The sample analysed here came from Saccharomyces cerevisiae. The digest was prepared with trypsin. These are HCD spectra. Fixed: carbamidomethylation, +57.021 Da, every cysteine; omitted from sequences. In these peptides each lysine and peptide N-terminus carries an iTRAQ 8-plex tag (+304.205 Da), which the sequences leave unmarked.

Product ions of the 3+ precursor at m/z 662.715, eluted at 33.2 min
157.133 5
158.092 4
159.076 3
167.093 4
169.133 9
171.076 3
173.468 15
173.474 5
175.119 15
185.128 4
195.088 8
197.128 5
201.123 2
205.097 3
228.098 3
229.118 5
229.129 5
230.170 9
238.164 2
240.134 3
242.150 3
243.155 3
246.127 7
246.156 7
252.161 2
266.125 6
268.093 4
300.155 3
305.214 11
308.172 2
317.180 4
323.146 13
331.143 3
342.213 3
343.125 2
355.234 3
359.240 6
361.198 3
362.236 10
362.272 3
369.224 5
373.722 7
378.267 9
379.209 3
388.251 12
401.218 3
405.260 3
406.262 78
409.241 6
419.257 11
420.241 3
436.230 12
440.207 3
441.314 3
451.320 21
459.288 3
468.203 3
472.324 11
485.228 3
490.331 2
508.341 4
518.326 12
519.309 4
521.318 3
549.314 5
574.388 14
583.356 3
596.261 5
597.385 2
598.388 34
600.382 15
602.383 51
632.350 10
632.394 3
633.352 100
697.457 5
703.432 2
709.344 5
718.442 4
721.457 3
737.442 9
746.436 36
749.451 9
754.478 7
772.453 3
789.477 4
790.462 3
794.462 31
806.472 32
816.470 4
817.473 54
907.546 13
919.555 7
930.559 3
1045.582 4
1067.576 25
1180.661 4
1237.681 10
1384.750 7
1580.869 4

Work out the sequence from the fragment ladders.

With m/z 662.715 and charge 3+, the precursor has a neutral mass of 1985.123 Da.

y ladder (C-terminus first), start = water + proton (19.018):
y1 175.119: +156.101 = R
y2 246.156: +71.037 = A
y3 359.240: +113.084 = L/I
y4 472.324: +113.084 = L/I
y5 600.382: +128.058 = Q
y6 737.442: +137.060 = H
y7 794.462: +57.020 = G
y8 907.546: +113.084 = L/I
y9 1067.576: +160.030 = C(+57.02)
y10 1180.661: +113.085 = L/I
y11 1237.681: +57.020 = G
y12 1384.750: +147.069 = F
y14 1580.869: +196.119 = possibly P + V
Last y ion to MH+: 405.26 = T with the terminal +304.21

The b-ion series, read from the N-terminus, with a start of 1.007 (one proton):
b1 406.262: +405.255 = T with the terminal +304.21
b3 602.383: +196.121 = possibly P + V
b4 749.451: +147.068 = F
b5 806.472: +57.021 = G
b6 919.555: +113.083 = L/I

Putting the steps together: T[196.121 Da]FGLCLGHQLLAR. This is not a full sequence. Read L as L or I.

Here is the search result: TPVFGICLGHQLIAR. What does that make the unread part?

The gap of 196.121 is PV, calculated 196.121.
Its calculated mass is 1985.119 Da, and the precursor gives 1985.123.

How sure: confident, 99%
Peaks accounted for: {"y1": 175.119, "y2": 246.156, "y3": 359.240, "y4": 472.324, "y5": 600.382, "y6": 737.442, "y6 2+": 369.224, "y7": 794.462, "y8": 907.546, "y9": 1067.576, "y10": 1180.661, "y11": 1237.681, "y12": 1384.750, "y14": 1580.869, "b1": 406.262, "b3": 602.383, "b4": 749.451, "b5": 806.472, "b6": 919.555, "y1-NH3": 158.092, "y2-NH3": 229.129, "y3-NH3": 342.213, "y5-NH3": 583.356, "a1": 378.267, "a3": 574.388, "a4": 721.457, "int(LGH)": 308.172, "int(GHQ)": 323.146, "int(GIC)": 331.143, "int(QLI)": 355.234, "int(HQL)": 379.209, "int(PVFG)": 401.218, "int(LGHQ)": 436.230, "int(CLGH)": 468.203, "tag ion": 305.214}